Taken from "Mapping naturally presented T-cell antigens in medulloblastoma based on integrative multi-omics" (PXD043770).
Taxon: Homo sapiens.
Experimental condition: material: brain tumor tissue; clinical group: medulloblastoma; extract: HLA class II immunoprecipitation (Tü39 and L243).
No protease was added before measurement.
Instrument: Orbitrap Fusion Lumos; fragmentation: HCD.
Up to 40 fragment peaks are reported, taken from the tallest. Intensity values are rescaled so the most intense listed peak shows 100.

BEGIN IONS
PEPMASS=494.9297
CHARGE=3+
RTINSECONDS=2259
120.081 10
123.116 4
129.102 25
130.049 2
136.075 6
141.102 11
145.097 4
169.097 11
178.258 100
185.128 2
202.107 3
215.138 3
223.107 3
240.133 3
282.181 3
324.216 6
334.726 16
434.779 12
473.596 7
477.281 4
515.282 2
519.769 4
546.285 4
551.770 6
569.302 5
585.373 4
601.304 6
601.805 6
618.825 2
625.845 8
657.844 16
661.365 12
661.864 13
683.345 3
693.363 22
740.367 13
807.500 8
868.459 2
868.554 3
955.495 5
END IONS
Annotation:
546.29,y4
683.35,y5 +H
740.37,y6 +G
868.46,y7 +K
955.50,y8 +S
551.77,y9 2+ +M[Oxidation]
601.30,y10 2+ +V
657.84,y11 2+ +L
693.36,y12 2+ +A
169.10,b2 +PA
282.18,b3 +L
130.05,y1-H2O
519.77,y9-CH4SO 2+
569.30,y10-CH4SO 2+
625.85,y11-CH4SO 2+
661.37,y12-CH4SO 2+
141.10,a2
473.60,prec-CH4SO 3+
601.81,y10 2+ M+1
661.86,y12-CH4SO 2+ M+1
First choice: PALVM[Oxidation]SKGHRIEE
Probability correct: 99%
Modifications: oxidation on M5
Elemental formula: C63H107N19O20S
Theoretical neutral mass: 1481.7660 Da
Explained intensity: 42%
Backbone bonds with an ion: 9 of 12
Taxon: Homo sapiens
Neutral mass: 1481.767 Da
Residues the ladder does not order: R10-E13